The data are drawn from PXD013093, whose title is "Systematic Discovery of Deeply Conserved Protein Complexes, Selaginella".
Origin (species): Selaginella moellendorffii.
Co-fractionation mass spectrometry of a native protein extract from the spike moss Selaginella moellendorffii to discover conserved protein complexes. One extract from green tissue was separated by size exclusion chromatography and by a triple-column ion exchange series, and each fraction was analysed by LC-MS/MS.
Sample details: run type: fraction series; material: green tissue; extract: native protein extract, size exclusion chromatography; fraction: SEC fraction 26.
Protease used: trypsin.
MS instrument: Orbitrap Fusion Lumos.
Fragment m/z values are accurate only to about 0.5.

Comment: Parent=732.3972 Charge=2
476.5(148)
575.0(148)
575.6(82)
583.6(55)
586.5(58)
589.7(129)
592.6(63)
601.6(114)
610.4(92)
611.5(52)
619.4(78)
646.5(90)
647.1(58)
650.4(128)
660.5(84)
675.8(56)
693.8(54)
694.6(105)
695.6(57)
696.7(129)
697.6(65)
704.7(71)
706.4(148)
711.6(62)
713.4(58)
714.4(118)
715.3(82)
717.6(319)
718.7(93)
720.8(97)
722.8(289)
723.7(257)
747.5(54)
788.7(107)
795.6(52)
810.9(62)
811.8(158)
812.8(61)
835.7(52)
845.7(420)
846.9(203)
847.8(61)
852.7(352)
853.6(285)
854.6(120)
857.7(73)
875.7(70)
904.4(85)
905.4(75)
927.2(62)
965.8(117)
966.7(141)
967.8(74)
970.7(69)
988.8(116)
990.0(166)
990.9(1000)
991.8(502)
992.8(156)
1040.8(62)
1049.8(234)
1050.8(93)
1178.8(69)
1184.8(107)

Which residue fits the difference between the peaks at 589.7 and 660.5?
That is a gap of 70.8, so it matches alanine (A) (residue mass 71.0).

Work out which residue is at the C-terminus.
It is arginine (R).

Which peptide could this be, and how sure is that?
ATLEGFGAGAITLSR - 99%

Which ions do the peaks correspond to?
m/z 845.7: y9
m/z 717.6: y7
m/z 1049.8: y11
m/z 846.9: y9 isotope
m/z 992.8: y10
m/z 476.5: y4
m/z 589.7: y5
m/z 988.8: b11
m/z 601.6: b6-H2O
m/z 788.7: y8
m/z 1184.8: b13-H2O
m/z 718.7: y7 isotope
m/z 1050.8: y11 isotope
m/z 646.5: y13++
m/z 660.5: y6
m/z 619.4: b6
m/z 857.7: b10-H2O
m/z 875.7: b10
m/z 970.7: b11-H2O
m/z 1178.8: y12
m/z 747.5: b8

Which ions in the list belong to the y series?
y4, y5, y6, y7, y8, y9, y10, y11, y12 and y13.